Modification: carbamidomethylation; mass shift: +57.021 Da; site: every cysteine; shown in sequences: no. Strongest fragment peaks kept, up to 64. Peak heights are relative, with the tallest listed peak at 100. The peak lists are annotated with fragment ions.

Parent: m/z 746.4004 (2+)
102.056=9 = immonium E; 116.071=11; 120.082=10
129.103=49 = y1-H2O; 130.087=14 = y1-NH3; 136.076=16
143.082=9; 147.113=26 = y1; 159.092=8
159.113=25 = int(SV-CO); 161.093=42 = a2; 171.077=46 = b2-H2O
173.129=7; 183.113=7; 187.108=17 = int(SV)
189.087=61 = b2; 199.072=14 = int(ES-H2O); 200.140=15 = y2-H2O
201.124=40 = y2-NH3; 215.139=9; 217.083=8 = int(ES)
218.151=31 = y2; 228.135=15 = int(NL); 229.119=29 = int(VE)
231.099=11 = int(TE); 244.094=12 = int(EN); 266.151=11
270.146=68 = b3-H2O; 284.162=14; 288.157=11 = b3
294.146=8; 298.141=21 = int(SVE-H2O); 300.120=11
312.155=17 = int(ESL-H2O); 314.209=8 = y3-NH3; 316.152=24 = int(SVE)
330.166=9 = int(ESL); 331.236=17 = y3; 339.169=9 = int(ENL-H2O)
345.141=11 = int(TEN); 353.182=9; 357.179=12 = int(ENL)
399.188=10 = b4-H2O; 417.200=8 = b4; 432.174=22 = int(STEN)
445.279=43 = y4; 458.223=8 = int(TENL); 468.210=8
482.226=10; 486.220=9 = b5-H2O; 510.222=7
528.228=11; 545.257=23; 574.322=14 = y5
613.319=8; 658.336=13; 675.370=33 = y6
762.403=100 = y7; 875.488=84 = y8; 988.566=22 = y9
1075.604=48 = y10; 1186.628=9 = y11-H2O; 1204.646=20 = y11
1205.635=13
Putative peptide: TSVESLLSTENLAK
ID confidence: 99%
Modifications: none
Calculated mass: 1490.7828 Da
Error: +2.3 ppm
Backbone bonds with an ion: 12 of 13
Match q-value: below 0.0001
Neutral mass: 1490.786 Da
Residues the ladder does not order: T1-S2

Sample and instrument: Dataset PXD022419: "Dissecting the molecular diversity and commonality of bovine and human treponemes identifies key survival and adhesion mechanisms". The sample: material: cell pellet. The digesting enzyme was trypsin. Acquired on Q Exactive.